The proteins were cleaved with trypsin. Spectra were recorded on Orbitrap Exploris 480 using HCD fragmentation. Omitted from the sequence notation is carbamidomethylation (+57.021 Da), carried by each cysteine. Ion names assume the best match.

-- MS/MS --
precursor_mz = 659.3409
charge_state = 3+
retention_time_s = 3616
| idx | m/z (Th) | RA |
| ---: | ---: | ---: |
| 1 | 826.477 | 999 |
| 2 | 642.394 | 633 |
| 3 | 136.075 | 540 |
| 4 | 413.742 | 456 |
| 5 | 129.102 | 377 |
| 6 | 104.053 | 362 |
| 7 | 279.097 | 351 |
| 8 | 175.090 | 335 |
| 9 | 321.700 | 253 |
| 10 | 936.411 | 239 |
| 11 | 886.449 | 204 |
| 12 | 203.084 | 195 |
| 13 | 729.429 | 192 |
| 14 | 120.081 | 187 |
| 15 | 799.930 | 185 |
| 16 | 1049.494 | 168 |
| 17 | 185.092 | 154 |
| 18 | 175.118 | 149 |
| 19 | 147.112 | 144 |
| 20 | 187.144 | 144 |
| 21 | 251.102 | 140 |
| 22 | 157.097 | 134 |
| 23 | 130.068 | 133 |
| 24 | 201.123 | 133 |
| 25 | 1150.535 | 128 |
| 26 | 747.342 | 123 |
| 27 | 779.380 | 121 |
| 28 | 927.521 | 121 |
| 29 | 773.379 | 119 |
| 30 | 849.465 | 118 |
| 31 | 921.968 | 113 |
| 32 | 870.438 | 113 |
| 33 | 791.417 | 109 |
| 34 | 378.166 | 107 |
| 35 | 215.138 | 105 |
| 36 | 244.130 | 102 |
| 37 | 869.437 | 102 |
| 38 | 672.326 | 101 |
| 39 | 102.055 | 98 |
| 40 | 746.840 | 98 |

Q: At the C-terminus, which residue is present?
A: Lysine (K)

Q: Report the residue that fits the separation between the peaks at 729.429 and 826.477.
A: The gap is 97.048, which matches proline (P), residue mass 97.053.

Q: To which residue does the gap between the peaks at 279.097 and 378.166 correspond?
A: The gap equals 99.069 and corresponds to valine (V), which has a residue mass of 99.068.

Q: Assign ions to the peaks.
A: y1 at 147.112, y5 at 642.394, y5²⁺ at 321.700, y6 at 729.429, y7 at 826.477, y7²⁺ at 413.742, y8 at 927.521, y13²⁺ at 799.930, y14²⁺ at 849.465, b2 at 279.097, b3 at 378.166, b7 at 936.411, b8 at 1049.494, b9 at 1150.535, y1-H2O at 129.102, y13-NH3²⁺ at 791.417, a2 at 251.102, internal-PS-CO at 157.097, internal-PS at 185.092, internal-IT-CO at 187.144, internal-IT at 215.138, internal-KD at 244.130, imm E at 102.055, imm Y at 136.075

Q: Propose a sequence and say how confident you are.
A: YDVWEKDITPSPELRK - near certain, 99%